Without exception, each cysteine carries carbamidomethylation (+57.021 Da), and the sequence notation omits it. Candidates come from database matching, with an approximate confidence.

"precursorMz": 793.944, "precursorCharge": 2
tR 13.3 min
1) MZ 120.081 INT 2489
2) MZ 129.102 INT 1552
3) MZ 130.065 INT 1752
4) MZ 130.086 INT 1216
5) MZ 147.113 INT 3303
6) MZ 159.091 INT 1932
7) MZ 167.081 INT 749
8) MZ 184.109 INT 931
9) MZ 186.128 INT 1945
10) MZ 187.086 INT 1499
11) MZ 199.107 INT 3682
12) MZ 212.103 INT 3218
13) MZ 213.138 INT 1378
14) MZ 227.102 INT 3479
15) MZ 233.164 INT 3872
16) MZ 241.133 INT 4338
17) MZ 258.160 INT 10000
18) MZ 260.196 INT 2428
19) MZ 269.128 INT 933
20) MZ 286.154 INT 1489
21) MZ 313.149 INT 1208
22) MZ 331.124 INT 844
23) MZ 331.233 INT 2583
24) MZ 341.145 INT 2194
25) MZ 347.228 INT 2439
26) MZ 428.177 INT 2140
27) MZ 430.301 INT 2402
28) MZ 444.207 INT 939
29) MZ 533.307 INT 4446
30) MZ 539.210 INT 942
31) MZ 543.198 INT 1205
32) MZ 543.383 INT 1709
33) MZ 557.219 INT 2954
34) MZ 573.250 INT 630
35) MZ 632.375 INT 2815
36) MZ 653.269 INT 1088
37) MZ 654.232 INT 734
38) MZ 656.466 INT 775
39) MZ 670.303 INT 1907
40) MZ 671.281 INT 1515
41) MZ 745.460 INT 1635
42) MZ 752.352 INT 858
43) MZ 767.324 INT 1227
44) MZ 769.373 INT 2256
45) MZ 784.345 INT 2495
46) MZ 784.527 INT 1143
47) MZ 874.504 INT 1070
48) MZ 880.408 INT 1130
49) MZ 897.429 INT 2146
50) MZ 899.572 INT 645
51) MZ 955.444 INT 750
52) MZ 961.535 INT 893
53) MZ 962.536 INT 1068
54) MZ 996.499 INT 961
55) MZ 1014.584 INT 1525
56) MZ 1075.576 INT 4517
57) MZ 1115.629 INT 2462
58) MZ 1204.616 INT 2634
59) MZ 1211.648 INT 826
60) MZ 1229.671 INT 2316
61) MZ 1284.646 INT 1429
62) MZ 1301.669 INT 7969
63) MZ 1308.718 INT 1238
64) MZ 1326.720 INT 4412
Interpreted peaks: 147.11 -> y1, 260.20 -> y2, 331.23 -> y3, 430.30 -> y4, 543.38 -> y5, 656.47 -> y6, 784.53 -> y7, 1014.58 -> y9, 1115.63 -> y10, 1229.67 -> y11, 1326.72 -> y12, 129.10 -> y1-H2O, 130.09 -> y1-NH3, 1308.72 -> y12-H2O, 233.16 -> a2, 313.15 -> int(PNT), 331.12 -> int(NTD), 428.18 -> int(PNTD), 120.08 -> imm F
Proposed peptide: FIPNTDDQIIVALK [0.99]
Calculated mass: 1585.8716 Da
Cleavages seen: 11 of 13
Observed mass: 1585.873 Da
Order taken from the database: F1-I2

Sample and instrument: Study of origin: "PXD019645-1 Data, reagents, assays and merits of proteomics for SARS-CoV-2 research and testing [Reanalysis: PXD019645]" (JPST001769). Digestion of the proteins employed trypsin. Spectrometer: Orbitrap Fusion Lumos.